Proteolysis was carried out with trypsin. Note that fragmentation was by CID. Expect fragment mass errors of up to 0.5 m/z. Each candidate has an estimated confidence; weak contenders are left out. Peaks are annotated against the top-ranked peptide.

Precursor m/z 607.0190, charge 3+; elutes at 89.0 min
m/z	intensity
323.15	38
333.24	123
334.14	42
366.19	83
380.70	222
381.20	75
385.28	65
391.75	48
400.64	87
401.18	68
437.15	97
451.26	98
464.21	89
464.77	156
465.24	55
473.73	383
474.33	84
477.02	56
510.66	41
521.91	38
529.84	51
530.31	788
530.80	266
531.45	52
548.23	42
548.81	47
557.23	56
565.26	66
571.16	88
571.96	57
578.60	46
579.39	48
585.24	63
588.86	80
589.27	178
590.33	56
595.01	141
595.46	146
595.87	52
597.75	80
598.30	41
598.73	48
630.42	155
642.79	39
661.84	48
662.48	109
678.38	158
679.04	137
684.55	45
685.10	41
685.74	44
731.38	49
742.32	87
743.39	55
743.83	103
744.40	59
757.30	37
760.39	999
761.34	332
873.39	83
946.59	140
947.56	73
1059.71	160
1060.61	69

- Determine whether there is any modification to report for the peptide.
  Yes, this peptide carries a TMTpro tag on the N-terminus.

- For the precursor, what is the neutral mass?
  1818.035 Da = 3 × (m/z − 1.00728).

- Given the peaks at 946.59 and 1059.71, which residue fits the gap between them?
  Observed 113.12, residue mass 113.08, matched to leucine or isoleucine (L/I).

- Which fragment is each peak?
  y3 +GTR at 333.24, y4 +M at 464.21, y7 +PQA at 760.39, y7 2+ at 380.70, y8 +L at 873.39, y8 2+ at 437.15, y11 2+ +TSQ at 595.46, b3 +[TMTpro]-LLV at 630.42, b6 +TSQ at 946.59, b6 2+ at 473.73, b7 +L at 1059.71, b7 2+ at 530.31, b10 2+ +PQA at 678.38, b11 2+ +M at 743.83, y7 isotope at 761.34, b6 isotope at 947.56, b7 isotope at 1060.61

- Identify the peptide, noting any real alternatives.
  [TMTpro]-LLVTSQLPQAMGTR (secure)